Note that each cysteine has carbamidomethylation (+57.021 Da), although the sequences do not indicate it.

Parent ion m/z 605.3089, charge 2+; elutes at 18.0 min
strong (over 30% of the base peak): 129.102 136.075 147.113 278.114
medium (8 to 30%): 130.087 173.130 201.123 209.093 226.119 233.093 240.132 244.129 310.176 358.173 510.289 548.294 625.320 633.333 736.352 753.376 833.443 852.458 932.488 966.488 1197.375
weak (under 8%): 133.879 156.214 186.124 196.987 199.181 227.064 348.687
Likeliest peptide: DKNVQDSIYK
Chance of being right: 0.99
Modifications: none
Formula: C52H84N14O19
Monoisotopic mass: 1208.6037 Da
Precursor error: -0.4 ppm
Explained intensity: 67%
Precursor neutral mass: 1208.603 Da
Residues the ladder does not order: D1-K2, S7-I8
Assigned peaks:
ion	m/z
y1-18	129.102
y1-17	130.087
imm(Y)	136.075
y1	147.113
int(SI-28)	173.130
int(SI)	201.123
b2-18	226.119
b2	244.129
y2	310.176
b3	358.173
y4	510.289
y5	625.320
y6-17	736.352
y6	753.376
y8	966.488

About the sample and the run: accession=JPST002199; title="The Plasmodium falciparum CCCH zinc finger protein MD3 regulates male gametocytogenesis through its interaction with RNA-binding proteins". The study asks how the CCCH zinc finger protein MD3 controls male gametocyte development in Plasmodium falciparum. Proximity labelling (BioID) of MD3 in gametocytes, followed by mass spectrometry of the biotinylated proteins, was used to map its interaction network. Recorded for this sample: organism: Plasmodium falciparum. Digestion was done with trypsin. Fragmentation by HCD.